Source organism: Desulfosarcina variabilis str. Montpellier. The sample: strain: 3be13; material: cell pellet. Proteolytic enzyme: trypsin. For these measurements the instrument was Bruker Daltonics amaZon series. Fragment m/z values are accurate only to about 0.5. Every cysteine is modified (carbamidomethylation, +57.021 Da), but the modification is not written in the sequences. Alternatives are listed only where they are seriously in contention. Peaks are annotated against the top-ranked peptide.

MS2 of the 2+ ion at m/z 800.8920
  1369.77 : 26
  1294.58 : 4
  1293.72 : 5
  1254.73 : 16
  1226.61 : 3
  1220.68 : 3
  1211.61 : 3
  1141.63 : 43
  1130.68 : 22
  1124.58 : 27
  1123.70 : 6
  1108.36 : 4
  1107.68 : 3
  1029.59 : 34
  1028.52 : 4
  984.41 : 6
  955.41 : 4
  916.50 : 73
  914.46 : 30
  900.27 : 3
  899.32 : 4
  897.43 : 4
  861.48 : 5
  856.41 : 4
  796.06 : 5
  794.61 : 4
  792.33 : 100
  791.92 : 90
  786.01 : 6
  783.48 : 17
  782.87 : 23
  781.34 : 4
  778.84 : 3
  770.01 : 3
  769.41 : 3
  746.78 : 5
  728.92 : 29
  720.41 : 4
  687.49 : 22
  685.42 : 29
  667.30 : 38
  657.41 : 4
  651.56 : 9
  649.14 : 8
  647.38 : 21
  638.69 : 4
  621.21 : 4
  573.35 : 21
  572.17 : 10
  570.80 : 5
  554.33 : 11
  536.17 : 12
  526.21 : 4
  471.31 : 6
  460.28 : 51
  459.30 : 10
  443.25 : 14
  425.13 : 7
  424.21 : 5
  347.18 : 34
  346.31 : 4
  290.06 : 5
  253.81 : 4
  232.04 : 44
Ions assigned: y2 +GR at 232.04; y3 +N[Deamidated] at 347.18; y4 +I at 460.28; y5 +I at 573.35; y6 +N at 687.49; y8 +ND at 916.50; y9 +L at 1029.59; y10 +T at 1130.68; y11 +Y at 1293.72; y11^2+ at 647.38; y12^2+ +Y at 728.92; b4 at 471.31; b5 +T at 572.17; b6 +L at 685.42; b8 +ND at 914.46; b9 +N at 1028.52; b10 +I at 1141.63; b11 +I at 1254.73; b12 +N[Deamidated] at 1369.77; b3-H2O at 290.06; b5-H2O at 554.33; b6-H2O at 667.30; b7-H2O at 781.34; b8-NH3 at 897.43; b10-H2O at 1123.70; b10-NH3 at 1124.58; a6 at 657.41; a4 or y4-NH3 at 443.25; p-H2O^2+ at 792.33; y11 isotope at 1294.58
Rank 1: GSYYTLNDNIIN[Deamidated]GR 0.99
Modified residues: deamidation on N12; Elemental formula: C69H105N19O25; Explained intensity: 73%; Backbone bonds with an ion: 10 of 13; From protein: Carbon monoxide dehydrogenase (cooS_3, A0A5K7ZYT8); Protein positions: 456-469; Precursor neutral mass: 1599.769 Da